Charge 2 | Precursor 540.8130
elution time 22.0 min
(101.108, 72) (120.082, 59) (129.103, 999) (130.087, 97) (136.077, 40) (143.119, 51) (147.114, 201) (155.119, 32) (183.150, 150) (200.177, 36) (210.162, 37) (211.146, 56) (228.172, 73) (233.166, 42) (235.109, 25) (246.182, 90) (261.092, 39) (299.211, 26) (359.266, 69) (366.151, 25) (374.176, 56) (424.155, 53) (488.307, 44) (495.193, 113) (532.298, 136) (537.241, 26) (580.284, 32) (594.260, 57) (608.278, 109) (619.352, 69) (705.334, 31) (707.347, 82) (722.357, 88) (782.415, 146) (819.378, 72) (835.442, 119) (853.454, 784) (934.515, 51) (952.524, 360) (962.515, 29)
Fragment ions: 101.108 a(1) | 129.103 y(1)-18 | 130.087 y(1)-17 | 136.077 immonium Y | 147.114 y(1) | 200.177 a(2) | 210.162 b(2)-18 | 211.146 b(2)-17 | 228.172 b(2) | 235.109 internal AY | 246.182 y(2) | 261.092 internal ME | 299.211 b(3) | 359.266 y(3) | 366.151 internal AYM | 374.176 internal MEL | 424.155 internal YME | 488.307 y(4) | 495.193 internal AYME | 532.298 parent-17(2+) | 537.241 internal YMEL | 619.352 y(5) | 705.334 b(6)-17 | 722.357 b(6) | 782.415 y(6) | 835.442 b(7) | 853.454 y(7) | 934.515 b(8) | 952.524 y(8)
Candidate: KVAYMELVK [confident, 99%]
Modifications: none
Chemical formula: C50H85N11O13S
Theoretical neutral mass: 1079.6049 Da
Precursor error: +6.1 ppm
Matched intensity: 85%
Bond coverage: 8 of 8
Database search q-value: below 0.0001
Stretches of unproven order: none

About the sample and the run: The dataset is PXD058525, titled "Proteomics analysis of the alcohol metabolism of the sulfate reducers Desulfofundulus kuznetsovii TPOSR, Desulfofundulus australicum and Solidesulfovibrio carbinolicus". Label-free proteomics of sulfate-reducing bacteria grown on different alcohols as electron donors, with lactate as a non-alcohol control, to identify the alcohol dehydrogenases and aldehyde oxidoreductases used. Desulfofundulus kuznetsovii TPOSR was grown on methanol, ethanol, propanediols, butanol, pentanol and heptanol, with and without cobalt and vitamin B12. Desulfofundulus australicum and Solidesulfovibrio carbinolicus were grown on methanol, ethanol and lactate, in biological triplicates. Protease for the digest: trypsin. For these measurements the instrument was Orbitrap Exploris 480 and fragmentation was done by HCD.